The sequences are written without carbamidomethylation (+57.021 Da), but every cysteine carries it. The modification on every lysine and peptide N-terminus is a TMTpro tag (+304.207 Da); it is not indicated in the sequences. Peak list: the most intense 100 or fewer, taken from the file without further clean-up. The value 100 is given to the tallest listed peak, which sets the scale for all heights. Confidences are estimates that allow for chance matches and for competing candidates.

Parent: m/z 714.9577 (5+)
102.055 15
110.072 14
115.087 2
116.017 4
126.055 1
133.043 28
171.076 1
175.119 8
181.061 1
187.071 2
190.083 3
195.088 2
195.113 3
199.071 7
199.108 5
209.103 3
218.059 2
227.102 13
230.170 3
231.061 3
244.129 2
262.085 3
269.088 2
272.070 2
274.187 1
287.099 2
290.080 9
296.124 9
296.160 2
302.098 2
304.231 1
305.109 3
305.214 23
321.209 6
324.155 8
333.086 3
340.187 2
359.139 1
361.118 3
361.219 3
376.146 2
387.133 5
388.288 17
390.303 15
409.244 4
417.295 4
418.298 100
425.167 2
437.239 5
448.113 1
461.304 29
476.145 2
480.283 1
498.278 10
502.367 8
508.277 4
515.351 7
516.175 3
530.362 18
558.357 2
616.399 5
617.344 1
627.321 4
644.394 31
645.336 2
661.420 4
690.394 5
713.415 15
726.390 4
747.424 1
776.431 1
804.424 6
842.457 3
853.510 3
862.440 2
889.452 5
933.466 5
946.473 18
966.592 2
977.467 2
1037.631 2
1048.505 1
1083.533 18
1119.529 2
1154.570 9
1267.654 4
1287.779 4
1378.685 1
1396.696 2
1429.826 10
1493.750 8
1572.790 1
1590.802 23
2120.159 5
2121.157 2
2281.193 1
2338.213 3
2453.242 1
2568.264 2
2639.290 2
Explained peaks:
175.119 → y1+
274.187 → y2+
361.219 → y3+
498.278 → y4+
627.321 → y5+
726.390 → y6+
889.452 → y7+
946.473 → y8+
1083.533 → y9+
1154.570 → y10+
1267.654 → y11+
1396.696 → y12+
1493.750 → y13+
1590.802 → y14+
2120.159 → y16+
418.298 → b1+
515.351 → b2+
644.394 → b3+
804.424 → b4+
933.466 → b5+
1119.529 → b7+
1378.685 → y12-H2O+
1572.790 → y14-H2O+
390.303 → a1+
616.399 → a3+
776.431 → a4+
187.071 → internal-AD
195.088 → internal-HG
195.113 → internal-PP
199.108 → internal-PE-CO
209.103 → internal-AH
218.059 → internal-GC
227.102 → internal-PE
231.061 → internal-DD
262.085 → internal-EC-CO
272.070 → internal-EC-H2O
290.080 → internal-EC
302.098 → internal-ADD
324.155 → internal-PPE
333.086 → internal-DGC
340.187 → internal-PEI
361.118 → internal-CEA
387.133 → internal-PEC
437.239 → internal-PPEI
448.113 → internal-DDGC
476.145 → internal-CEAD
502.367 → internal-PK-CO
508.277 → internal-PPEIA
516.175 → internal-PECE
530.362 → internal-PK
645.336 → internal-PPEIAH
690.394 → internal-CPK
853.510 → internal-PKPPE
966.592 → internal-PKPPEI
102.055 → immonium E
110.072 → immonium H
133.043 → immonium C(cam)
305.214 → tag ion
2121.157 → y16+ isotope
Match: LPECEADDGCPKPPEIAHGYVEHSVR (0.99)
Modifications: only the fixed ones; Molecular formula: C142[13C]14H242N38[15N]4O49S2; Mass error: -0.2 ppm; Bond coverage: 21 of 25; Protein: Haptoglobin (HP, P00738); Position in protein: 83-108; Species: Homo sapiens

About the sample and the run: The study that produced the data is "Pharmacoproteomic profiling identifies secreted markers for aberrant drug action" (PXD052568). The sample was taken from Homo sapiens. Digest: trypsin.